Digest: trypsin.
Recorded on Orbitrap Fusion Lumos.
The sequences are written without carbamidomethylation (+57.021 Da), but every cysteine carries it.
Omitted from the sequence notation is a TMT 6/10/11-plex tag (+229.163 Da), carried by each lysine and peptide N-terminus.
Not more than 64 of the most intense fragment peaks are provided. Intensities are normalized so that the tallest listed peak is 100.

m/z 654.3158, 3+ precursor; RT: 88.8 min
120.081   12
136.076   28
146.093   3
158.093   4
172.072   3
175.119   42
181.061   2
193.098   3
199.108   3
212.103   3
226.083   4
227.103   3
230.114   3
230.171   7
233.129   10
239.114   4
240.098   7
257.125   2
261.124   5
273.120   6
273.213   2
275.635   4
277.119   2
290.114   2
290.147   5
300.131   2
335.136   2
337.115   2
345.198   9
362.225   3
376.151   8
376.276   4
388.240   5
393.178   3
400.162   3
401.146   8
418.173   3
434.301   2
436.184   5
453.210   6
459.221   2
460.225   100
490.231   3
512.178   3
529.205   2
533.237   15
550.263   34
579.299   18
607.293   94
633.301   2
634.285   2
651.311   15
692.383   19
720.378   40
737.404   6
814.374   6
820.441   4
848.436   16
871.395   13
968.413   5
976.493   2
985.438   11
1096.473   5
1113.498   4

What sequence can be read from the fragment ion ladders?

Precursor m/z 654.3158 at 3+ works out to 1959.926 Da neutral mass.

y fragments, read from the C-terminus, starting with one water and one proton (19.018):
y1 175.119: +156.101 = R
y2 290.147: +115.028 = D
y3 453.210: +163.063 = Y
y4 550.263: +97.053 = P
y5 651.311: +101.048 = T
y6 814.374: +163.063 = Y
y7 871.395: +57.021 = G
y8 985.438: +114.043 = N
y9 1113.498: +128.060 = Q
Remainder from the last y ion to MH+: 847.43 = residues left unassigned

Here is the b series, read from the N-terminus and starting from a proton (1.007):
b1 345.198: +344.191 = D with the terminal +229.16
b2 460.225: +115.027 = D
b3 607.293: +147.068 = F
b4 720.378: +113.085 = L/I
b5 848.436: +128.058 = Q
b6 976.493: +128.057 = Q

Result: DDFLQQNGYTPYDR, 1959.917 Da (calculated). The ladders do not distinguish L from I.

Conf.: very high
Assigned peaks:
* 120.081 = immonium F
* 136.076 = immonium Y
* 158.093 = y1-NH3
* 172.072 = int NG
* 175.119 = y1
* 199.108 = int TP
* 230.171 = cleaved tag
* 233.129 = int PY-CO
* 257.125 = int QQ
* 261.124 = int PY
* 273.120 = y2-NH3
* 275.635 = y4++
* 290.147 = y2
* 300.131 = int QNG
* 335.136 = int NGY
* 345.198 = b1
* 376.151 = int PYD
* 436.184 = y3-NH3
* 453.210 = y3
* 460.225 = b2
* 533.237 = y4-NH3
* 550.263 = y4
* 579.299 = a3
* 607.293 = b3
* 633.301 = y5-H2O
* 634.285 = y5-NH3
* 651.311 = y5
* 692.383 = a4
* 720.378 = b4
* 814.374 = y6
* 820.441 = a5
* 848.436 = b5
* 871.395 = y7
* 968.413 = y8-NH3
* 976.493 = b6
* 985.438 = y8
* 1096.473 = y9-NH3
* 1113.498 = y9